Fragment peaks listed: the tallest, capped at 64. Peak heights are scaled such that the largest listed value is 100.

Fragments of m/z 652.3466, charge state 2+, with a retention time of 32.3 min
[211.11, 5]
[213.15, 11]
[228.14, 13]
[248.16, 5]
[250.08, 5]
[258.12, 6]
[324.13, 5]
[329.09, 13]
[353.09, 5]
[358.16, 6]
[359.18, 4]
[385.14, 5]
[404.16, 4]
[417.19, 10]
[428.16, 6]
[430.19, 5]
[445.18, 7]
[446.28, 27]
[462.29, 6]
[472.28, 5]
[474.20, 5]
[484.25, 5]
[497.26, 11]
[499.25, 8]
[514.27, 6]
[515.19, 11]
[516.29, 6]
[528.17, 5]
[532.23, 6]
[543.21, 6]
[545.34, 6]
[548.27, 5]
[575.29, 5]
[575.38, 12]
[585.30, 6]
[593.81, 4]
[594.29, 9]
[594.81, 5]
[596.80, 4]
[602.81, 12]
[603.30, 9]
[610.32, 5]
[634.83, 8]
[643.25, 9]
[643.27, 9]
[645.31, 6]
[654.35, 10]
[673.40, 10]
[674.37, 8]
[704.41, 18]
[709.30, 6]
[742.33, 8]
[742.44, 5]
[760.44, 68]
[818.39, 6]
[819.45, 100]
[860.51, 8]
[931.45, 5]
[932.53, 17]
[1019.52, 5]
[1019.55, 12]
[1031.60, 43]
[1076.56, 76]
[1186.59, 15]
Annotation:
211.11: b2-NH3
228.14: b2
404.16: int. GC(cam)VS
417.19: a4
428.16: b4-NH3
445.18: b4
446.28: y3
545.34: y4
593.81: y10-H2O++
594.29: y10-NH3++
602.81: y10++
673.40: y5
742.33: b7-NH3
760.44: y6
1019.55: y8
1076.56: y9
1186.59: y10-H2O
First choice: VQGC(cam)VSQVWLK
Assignment confidence: confident
Also possible: nothing close
Mods: carbamidomethylation on C4 | Molecular formula: C58H94N16O16S | Calculated monoisotopic mass: 1302.6754 Da | Precursor error: +2.5 ppm | Cleavages seen: 8 of 10 | Organism: Brucella abortus | Neutral mass: 1302.679 Da | Order not fixed by the main ion series: W9-K11

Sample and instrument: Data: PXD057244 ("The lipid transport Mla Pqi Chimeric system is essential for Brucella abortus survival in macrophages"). The sample is from Brucella abortus. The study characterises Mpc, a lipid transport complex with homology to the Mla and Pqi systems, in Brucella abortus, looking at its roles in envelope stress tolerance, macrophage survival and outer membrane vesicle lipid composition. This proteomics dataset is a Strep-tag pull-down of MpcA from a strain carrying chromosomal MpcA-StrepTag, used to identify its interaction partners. Conditions of this sample: material: cell lysate; extract: Strep-tag affinity pull-down of MpcA (MagStrep XT beads). The peptides result from digestion with trypsin. MS used: timsTOF Pro.